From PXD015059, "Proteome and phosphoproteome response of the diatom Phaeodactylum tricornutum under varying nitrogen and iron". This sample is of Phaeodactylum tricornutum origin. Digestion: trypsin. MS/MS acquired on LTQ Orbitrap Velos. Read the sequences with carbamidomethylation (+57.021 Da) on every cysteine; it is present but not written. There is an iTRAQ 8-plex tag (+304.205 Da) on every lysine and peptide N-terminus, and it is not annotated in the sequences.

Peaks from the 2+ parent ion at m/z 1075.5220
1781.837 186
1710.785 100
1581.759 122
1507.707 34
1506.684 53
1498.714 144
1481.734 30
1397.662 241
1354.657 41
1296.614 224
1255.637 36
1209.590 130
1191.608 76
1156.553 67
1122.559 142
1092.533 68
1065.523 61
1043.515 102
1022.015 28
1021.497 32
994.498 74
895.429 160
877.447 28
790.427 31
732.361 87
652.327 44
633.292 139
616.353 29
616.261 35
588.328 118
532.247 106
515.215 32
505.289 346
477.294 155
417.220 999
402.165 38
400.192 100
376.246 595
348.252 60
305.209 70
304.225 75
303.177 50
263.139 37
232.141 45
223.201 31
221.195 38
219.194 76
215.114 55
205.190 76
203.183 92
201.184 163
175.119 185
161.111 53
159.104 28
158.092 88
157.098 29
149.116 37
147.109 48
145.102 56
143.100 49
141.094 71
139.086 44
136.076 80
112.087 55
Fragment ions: 175.119 = y1, 232.141 = y2, 303.177 = y3, 417.220 = y4, 532.247 = y5, 633.292 = y6, 732.361 = y7, 895.429 = y8, 994.498 = y9, 1065.523 = y10, 1122.559 = y11, 1209.590 = y12, 1296.614 = y13, 1397.662 = y14, 1498.714 = y15, 376.246 = b1, 505.289 = b2, 652.327 = b3, 1156.553 = b9, 1255.637 = b10, 158.092 = y1-17, 215.114 = y2-17, 400.192 = y4-17, 515.215 = y5-17, 616.261 = y6-17, 1581.759 = y16-64, 1710.785 = y17-64, 588.328 = b3-64, 790.427 = b5-64, 1191.608 = b10-64, 348.252 = a1, 477.294 = a2, 1043.515 = parent-64(2+), 263.139 = int VY, 112.087 = imm(R-17), 136.076 = imm(Y)
Top hit: AEM(ox)TTSSGAVYVTDNAGR
Assignment confidence: confident
Bonds covered: 17 of 17 | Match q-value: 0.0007 | Taxon: Phaeodactylum tricornutum | Observed mass: 2149.029 Da